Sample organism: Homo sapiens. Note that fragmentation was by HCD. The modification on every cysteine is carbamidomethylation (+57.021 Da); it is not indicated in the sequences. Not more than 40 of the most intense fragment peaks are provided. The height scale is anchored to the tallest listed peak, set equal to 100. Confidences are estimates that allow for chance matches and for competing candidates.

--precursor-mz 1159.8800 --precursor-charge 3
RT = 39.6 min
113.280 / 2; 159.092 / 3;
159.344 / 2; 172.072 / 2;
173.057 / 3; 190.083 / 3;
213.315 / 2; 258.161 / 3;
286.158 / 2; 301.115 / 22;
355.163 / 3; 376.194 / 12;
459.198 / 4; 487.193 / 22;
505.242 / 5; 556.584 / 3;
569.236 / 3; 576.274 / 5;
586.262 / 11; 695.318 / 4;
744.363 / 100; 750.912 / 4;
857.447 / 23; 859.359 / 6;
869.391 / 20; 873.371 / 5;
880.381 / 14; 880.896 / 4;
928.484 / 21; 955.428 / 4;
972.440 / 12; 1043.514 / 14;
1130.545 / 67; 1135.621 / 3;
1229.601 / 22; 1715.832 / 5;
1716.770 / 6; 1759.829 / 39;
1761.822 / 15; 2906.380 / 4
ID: STMDEIDLESILGETKDGQWVSDALPAAEGGSR
Chance of being right: 0.90
Modified residues: none; Monoisotopic mass: 3476.6253 Da; Matched intensity: 60%; Backbone bonds with an ion: 8 of 32; Protein: Chromodomain-helicase-DNA-binding protein 1-like (CHD1L, Q86WJ1); Protein positions: 531-563
Peak identities: y4 = 376.194, y5 = 505.242, y6 = 576.274, y8 = 744.363, y9 = 857.447, y10 = 928.484, y11 = 1043.514, y12 = 1130.545, internal DG = 173.057, internal WV-CO = 258.161, internal WV = 286.158, internal DGQ = 301.115, internal DGQW = 487.193, immonium W = 159.092